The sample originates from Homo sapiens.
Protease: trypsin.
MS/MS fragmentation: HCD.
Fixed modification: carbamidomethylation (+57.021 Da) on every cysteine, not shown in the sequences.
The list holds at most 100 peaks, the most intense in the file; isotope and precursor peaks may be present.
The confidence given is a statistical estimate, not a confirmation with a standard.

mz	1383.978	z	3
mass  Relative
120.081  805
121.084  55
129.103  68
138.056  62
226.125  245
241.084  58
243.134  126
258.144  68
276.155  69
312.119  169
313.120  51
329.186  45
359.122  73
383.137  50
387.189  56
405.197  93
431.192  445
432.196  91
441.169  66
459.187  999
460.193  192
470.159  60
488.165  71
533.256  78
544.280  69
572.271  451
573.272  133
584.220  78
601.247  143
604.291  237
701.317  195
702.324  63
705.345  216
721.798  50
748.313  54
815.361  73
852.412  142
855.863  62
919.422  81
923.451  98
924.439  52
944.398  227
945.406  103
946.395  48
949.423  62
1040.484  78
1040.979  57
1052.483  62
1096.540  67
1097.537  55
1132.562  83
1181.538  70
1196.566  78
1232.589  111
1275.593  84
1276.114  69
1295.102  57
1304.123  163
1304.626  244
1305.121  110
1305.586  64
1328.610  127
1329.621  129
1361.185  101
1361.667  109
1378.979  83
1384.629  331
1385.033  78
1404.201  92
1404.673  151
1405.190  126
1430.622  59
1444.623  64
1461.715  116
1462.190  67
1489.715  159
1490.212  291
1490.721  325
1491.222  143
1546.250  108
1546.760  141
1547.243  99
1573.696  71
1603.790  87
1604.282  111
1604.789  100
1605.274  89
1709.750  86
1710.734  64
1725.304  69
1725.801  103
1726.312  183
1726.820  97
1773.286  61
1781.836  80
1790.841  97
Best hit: (pyro)-QEAFLENEDLGNSLGSAEALLQKHEDFEEAFTAQEEK (99%)
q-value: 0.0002
Source protein: Spectrin alpha chain, erythrocytic 1 (SPTA1, P02549)
Residues: 495-531
What each peak is: {"120.081": "immonium F", "121.084": "immonium F isotope", "129.103": "y1-H2O", "241.084": "b2", "243.134": "internal LE", "258.144": "y2-H2O", "276.155": "y2", "312.119": "b3", "313.120": "b3 isotope", "329.186": "internal LGSA", "359.122": "internal NED", "387.189": "y3-H2O", "405.197": "y3", "431.192": "a4", "432.196": "a4 isotope", "441.169": "b4-H2O", "459.187": "b4", "460.193": "b4 isotope", "488.165": "internal ENED", "533.256": "y4", "544.280": "a5", "572.271": "b5", "573.272": "b5 isotope", "604.291": "y5", "701.317": "b6", "702.324": "b6 isotope", "705.345": "y6", "815.361": "b7", "852.412": "y7", "919.422": "y15^2", "923.451": "y8", "944.398": "b8", "945.406": "b8 isotope", "1052.483": "y9", "1096.540": "y18^2", "1181.538": "y10", "1196.566": "y20^2", "1275.593": "y22^2", "1295.102": "y23-H2O^2", "1304.123": "y23^2", "1304.626": "y23^2 isotope", "1305.121": "y23^2 2nd isotope", "1328.610": "y11", "1329.621": "y11 isotope", "1404.201": "y25^2", "1430.622": "b13", "1489.715": "y27^2", "1490.212": "y27^2 isotope", "1490.721": "y27^2 2nd isotope", "1491.222": "y27^2 3rd isotope", "1546.250": "y28^2", "1546.760": "y28^2 isotope", "1603.790": "y29^2", "1604.282": "y29^2 isotope", "1604.789": "y29^2 2nd isotope", "1709.750": "y14", "1725.304": "y31^2", "1725.801": "y31^2 isotope", "1726.312": "y31^2 2nd isotope", "1726.820": "y31^2 3rd isotope"}